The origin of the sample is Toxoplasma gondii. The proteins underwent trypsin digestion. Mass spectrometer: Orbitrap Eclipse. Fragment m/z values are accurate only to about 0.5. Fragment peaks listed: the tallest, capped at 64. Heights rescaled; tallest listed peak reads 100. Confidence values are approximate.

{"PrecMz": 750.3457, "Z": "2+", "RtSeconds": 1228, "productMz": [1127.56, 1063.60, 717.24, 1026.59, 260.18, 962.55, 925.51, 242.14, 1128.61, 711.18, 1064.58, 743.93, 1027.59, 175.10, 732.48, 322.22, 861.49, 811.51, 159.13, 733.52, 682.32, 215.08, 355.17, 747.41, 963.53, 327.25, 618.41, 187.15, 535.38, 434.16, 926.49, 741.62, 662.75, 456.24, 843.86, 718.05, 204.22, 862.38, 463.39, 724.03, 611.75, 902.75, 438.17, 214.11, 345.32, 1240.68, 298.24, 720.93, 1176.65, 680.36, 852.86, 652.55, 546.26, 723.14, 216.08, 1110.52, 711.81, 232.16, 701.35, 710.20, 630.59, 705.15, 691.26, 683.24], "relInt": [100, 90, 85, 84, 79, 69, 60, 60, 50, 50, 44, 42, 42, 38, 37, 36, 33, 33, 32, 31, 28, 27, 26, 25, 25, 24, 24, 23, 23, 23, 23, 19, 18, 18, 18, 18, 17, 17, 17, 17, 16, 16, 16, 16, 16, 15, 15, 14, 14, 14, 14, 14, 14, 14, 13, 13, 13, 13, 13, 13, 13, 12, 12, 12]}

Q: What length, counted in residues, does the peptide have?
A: Number of residues: 13.

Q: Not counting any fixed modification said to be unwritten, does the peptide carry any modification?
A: Yes. Mods: oxidation on M9 and carbamidomethylation on C11.

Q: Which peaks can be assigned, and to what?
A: 159.13: b2, 175.10: y1, 232.16: a3, 242.14: b3-H2O, 260.18: b3, 345.32: a4, 355.17: b4-H2O, 434.16: y3, 456.24: b5-H2O, 463.39: y7^2, 535.38: y4, 682.32: y5, 683.24: y5 M+1, 741.62: parent-H2O^2, 811.51: y6, 925.51: y7, 926.49: y7 M+1, 1026.59: y8, 1027.59: y8 M+1, 1110.52: y9-NH3, 1127.56: y9, 1128.61: y9 M+1, 1240.68: y10

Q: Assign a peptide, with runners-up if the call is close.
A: TGTLTTNEM[Oxidation]TC[Carbamidomethyl]VR, 0.99